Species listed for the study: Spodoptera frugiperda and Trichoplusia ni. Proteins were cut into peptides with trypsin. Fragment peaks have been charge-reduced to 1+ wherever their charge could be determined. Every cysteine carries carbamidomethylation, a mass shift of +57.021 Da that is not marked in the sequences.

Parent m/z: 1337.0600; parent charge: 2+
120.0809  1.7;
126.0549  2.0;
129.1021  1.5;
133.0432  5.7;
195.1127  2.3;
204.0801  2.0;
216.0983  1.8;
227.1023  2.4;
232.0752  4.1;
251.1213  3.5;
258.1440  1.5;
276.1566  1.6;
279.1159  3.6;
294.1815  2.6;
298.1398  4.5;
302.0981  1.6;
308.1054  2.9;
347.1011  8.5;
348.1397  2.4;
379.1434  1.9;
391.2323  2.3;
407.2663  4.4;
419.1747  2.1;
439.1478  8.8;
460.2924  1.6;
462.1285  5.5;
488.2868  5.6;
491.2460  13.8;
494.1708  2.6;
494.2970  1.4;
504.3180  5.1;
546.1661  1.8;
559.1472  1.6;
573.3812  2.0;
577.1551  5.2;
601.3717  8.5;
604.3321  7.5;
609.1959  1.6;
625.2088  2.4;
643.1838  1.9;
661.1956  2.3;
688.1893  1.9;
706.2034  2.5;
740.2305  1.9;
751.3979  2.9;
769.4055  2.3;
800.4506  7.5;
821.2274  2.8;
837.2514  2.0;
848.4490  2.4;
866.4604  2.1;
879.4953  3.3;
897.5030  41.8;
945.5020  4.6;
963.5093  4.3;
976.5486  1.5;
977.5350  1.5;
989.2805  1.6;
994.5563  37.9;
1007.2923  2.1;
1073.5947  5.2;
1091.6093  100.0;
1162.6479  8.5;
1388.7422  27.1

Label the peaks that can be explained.
ion	m/z
y2	276.1566
y4	491.2460
y5	604.3321
y7	800.4506
y8	897.5030
y9	994.5563
y10	1091.6093
y11	1162.6479
y13	1388.7422
b2	279.1159
b3	439.1478
b5	625.2088
b6	740.2305
y1-H2O	129.1021
y2-H2O	258.1440
y8-H2O	879.4953
y9-H2O	976.5486
y9-NH3	977.5350
y10-H2O	1073.5947
b7-H2O	837.2514
a2	251.1213
int(PP)	195.1127
int(CA-CO)	204.0801
int(SQ)	216.0983
int(EP)	227.1023
int(CA)	232.0752
int(PPV)	294.1815
int(PEA)	298.1398
int(ADD)	302.0981
int(FC)	308.1054
int(CAD)	347.1011
int(FCA)	379.1434
int(PPPV)	391.2323
int(PPVI)	407.2663
int(CADD)	462.1285
int(PPPPV)	488.2868
int(FCAD)	494.1708
int(PPVIS)	494.2970
int(PPPVI)	504.3180
int(PPPPVI)	601.3717
imm(F)	120.0809
imm(C(cam))	133.0432

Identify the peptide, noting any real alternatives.
- MFCADDDEDGEPEAPPPPVISQEK: very likely

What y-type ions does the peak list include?
y2, y4, y5, y7, y8, y9, y10, y11 and y13.